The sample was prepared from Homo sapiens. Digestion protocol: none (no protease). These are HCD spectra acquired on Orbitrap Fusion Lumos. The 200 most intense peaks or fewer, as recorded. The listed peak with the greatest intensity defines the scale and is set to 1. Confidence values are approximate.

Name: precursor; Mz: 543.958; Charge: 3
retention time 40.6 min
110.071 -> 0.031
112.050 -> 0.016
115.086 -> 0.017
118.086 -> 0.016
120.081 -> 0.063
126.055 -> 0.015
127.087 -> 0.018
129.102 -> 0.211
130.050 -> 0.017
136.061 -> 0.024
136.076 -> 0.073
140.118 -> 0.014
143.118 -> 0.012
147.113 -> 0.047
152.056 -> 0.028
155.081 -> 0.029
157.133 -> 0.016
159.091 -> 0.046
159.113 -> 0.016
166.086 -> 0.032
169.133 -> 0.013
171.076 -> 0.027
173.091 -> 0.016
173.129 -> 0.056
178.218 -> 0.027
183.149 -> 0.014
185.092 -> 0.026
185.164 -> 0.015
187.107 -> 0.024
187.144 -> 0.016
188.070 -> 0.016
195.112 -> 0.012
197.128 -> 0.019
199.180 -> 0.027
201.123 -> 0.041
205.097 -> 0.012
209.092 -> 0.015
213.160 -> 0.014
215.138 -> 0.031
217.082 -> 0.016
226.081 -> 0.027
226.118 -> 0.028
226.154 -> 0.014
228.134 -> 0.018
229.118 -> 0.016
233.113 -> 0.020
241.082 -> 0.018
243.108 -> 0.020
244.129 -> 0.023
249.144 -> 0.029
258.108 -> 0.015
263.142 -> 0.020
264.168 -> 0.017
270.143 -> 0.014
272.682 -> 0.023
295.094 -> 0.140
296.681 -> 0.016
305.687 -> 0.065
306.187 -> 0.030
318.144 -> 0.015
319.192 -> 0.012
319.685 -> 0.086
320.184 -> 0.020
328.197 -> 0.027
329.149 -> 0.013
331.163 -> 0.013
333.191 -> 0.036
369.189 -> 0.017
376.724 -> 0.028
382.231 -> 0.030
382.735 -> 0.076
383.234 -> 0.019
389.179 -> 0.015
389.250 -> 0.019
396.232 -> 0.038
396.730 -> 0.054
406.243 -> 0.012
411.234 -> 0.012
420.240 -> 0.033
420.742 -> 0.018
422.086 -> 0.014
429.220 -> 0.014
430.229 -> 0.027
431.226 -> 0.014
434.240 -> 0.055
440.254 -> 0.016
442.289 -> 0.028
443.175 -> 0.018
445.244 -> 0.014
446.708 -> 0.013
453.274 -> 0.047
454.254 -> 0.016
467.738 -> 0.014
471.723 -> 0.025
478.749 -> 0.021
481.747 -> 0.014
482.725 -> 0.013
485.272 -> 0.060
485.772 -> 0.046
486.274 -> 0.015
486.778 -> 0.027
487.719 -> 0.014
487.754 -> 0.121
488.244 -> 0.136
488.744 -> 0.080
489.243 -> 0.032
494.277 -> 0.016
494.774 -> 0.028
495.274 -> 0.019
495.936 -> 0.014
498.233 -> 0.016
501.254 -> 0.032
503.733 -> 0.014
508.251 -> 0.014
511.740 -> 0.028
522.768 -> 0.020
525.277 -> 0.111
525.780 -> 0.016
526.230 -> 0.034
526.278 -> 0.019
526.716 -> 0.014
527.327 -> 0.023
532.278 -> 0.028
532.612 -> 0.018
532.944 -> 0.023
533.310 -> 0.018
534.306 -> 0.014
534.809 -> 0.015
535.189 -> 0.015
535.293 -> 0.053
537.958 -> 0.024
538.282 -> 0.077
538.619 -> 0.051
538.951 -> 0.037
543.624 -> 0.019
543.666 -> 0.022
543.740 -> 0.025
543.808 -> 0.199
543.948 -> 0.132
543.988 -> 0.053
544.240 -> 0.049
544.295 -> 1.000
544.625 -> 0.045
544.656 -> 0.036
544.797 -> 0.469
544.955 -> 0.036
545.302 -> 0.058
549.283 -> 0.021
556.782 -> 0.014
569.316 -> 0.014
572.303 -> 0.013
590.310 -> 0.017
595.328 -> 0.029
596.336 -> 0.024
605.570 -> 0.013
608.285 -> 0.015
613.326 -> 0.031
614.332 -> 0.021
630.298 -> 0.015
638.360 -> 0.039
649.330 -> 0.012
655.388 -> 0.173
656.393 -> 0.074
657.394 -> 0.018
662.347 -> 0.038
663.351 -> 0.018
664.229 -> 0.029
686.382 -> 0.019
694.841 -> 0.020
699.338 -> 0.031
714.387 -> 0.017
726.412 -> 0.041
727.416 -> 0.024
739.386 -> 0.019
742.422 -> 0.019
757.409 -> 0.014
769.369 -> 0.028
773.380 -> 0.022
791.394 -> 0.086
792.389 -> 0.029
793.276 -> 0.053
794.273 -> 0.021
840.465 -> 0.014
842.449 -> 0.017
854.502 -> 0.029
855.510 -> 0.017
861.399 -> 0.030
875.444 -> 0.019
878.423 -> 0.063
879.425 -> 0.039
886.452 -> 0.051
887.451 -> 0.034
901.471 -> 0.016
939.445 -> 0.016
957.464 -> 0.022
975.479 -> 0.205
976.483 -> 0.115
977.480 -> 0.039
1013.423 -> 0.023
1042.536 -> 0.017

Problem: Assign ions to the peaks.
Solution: 147.113 y1, 333.191 y2, 434.240 y3, 533.310 y4, 662.347 y5, 791.394 y6, 878.423 y7, 975.479 y8, 488.244 y8(2+), 527.327 b4, 264.168 b4(2+), 655.388 b5, 328.197 b5(2+), 376.724 b6(2+), 420.240 b7(2+), 549.283 b9(2+), 129.102 y1-H2O, 773.380 y6-H2O, 861.399 y7-NH3, 957.464 y8-H2O, 396.232 b3-H2O, 638.360 b5-NH3, 319.192 b5-H2O(2+), 319.685 b5-NH3(2+), 411.234 b7-H2O(2+), 590.310 b10-NH3(2+), 537.958 prec-H2O(3+), 538.282 prec-NH3(3+), 443.175 int PSEE, 159.091 imm(W), 320.184 b5-NH3(2+)+i, 420.742 b7(2+)+i, 488.744 y8(2+)+i, 489.243 y8(2+)+2i, 538.619 prec-NH3(3+)+i, 538.951 prec-NH3(3+)+2i, 656.393 b5+i, 657.394 b5+2i, 663.351 y5+i, 879.425 y7+i, 976.483 y8+i, 977.480 y8+2i

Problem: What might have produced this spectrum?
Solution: KRELQPSEEVTWK 0.99

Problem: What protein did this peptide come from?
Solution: NADH dehydrogenase [ubiquinone] 1 beta subcomplex subunit 1 (NDUFB1, O75438), residues 46 to 58.

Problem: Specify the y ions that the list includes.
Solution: y1, y2, y3, y4, y5, y6, y7 and y8.